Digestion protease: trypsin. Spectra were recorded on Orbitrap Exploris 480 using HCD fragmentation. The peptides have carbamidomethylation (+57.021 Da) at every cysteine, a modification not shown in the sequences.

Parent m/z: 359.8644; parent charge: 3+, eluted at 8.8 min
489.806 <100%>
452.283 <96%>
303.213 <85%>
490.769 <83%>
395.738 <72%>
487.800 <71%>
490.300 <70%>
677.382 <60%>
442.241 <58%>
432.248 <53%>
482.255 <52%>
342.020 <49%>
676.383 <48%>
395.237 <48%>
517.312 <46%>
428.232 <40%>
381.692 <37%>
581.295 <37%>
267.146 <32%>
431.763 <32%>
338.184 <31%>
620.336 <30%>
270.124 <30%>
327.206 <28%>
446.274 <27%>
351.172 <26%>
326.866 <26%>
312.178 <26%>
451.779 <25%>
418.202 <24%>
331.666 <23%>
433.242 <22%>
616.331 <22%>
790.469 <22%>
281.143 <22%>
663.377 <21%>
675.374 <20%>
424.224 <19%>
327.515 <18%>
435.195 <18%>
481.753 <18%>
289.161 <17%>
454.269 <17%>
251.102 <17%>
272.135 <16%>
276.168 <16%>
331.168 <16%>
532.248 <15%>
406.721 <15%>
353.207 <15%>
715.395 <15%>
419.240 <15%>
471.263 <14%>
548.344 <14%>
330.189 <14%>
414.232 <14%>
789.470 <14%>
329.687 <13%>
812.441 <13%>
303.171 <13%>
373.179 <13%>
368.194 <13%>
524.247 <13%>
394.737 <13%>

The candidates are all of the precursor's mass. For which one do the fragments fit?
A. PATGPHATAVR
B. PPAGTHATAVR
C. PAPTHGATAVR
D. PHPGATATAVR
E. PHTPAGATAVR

B: PPAGTHATAVR. Totals of matched b and y ions: 5 for A, 8 for B, 6 for C, 4 for D and 4 for E.

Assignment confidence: high
Fragment assignments:
- y10++, 490.769
- y9++, 442.241
- y10-NH3++, 482.255
- y5+, 517.312
- y4+, 446.274
- y9-H2O++, 433.242
- b6++, 281.143
- b5+, 424.224
- y10+++, 327.515
- b6-H2O++, 272.135
- y8++, 406.721
- y8+, 812.441